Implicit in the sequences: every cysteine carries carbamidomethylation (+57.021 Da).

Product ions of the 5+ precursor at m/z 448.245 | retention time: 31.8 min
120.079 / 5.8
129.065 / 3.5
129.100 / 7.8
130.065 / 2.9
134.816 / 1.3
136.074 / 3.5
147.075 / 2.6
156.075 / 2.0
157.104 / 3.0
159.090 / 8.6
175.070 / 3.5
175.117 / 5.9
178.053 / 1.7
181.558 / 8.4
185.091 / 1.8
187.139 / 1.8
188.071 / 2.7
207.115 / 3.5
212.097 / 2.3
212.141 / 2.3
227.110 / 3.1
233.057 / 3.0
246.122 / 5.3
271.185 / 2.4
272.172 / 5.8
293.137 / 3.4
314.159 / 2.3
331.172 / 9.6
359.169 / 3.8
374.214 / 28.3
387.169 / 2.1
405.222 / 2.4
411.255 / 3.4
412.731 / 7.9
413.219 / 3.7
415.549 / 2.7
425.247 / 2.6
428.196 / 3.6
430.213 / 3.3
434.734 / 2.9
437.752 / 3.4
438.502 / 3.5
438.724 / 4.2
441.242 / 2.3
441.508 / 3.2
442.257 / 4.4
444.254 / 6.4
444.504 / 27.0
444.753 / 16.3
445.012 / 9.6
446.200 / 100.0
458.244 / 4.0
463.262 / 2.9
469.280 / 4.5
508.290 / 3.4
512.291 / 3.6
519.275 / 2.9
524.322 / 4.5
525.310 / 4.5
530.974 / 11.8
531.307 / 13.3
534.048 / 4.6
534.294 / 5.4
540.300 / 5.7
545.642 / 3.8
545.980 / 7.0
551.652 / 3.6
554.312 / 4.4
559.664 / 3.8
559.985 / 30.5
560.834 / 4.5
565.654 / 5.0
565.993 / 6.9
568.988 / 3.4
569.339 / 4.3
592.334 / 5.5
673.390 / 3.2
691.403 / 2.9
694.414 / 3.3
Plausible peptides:
  SSRDPSWRQPERTILRPR (prob. 0.90)
Modified residues: none | Molecular formula: C95H157N35O28 | Calculated monoisotopic mass: 2236.1937 Da | Bond coverage: 8 of 17 | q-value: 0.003 | Taxon: Homo sapiens | Observed mass: 2236.189 Da
Peak labels: 175.117 -> y1+, 272.172 -> y2+, 271.185 -> y4++, 569.339 -> y9++, 565.654 -> y13+++, 175.070 -> b2+, 331.172 -> b3+, 446.200 -> b4+, 524.322 -> y4-NH3+, 560.834 -> y9-NH3++, 428.196 -> b4-H2O+, 147.075 -> a2+, 359.169 -> SRD internal, 159.090 -> immonium W, 565.993 -> y13+++ isotope

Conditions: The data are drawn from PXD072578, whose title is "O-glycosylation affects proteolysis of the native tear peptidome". In terms of species, the sample is from Homo sapiens. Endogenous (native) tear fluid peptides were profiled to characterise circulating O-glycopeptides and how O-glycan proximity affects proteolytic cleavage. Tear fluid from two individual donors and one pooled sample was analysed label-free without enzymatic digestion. Was there a digestion step? No, the peptides were measured without protease treatment. Instrument: Orbitrap Eclipse, HCD.